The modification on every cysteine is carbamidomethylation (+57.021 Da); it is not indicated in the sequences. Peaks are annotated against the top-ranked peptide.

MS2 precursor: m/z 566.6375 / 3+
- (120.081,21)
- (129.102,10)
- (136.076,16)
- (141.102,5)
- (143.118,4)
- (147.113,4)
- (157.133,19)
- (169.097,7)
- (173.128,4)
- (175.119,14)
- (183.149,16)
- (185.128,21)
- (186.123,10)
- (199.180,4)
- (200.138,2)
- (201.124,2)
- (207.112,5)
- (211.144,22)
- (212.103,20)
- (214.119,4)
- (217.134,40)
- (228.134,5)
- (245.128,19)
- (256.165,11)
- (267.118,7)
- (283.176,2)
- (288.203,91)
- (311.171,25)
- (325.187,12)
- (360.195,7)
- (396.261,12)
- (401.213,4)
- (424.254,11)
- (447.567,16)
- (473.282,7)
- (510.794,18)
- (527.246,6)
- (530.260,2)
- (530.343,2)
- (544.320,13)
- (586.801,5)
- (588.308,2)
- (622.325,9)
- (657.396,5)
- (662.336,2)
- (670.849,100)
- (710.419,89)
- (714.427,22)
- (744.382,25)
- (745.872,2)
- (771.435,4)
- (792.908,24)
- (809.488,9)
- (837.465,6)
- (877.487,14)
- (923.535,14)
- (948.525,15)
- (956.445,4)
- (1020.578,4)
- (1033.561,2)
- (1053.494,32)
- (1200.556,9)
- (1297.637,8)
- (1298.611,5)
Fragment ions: 120.081 [immonium F], 141.102 [internal-PA-CO], 169.097 [internal-PA], 175.119 [y1], 183.149 [a2], 211.144 [b2], 217.134 [internal-PF-CO], 245.128 [internal-PF], 288.203 [y2], 447.567 [y12^3+], 530.260 [y9^2+], 586.801 [y10^2+], 588.308 [y5], 622.325 [y11^2+], 662.336 [y12-NH3^2+], 670.849 [y12^2+], 710.419 [b7], 744.382 [y13^2+], 792.908 [y14^2+]
Shortlist:
1) IPFPALAERDNADIR (prob. 99%)
Calculated monoisotopic mass: 1696.8897 Da
Explained intensity: 55%
Bonds covered: 10 of 14
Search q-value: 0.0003
Probably co-isolated: ALAYGLAIGGAR (2+, m/z 566.83): 185.128 [b2], 256.165 [b3], 360.195 [y4], 473.282 [y5], 544.320 [y6], 714.427 [y8], 877.487 [y9], 948.525 [y10]

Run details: Proteolysis: trypsin.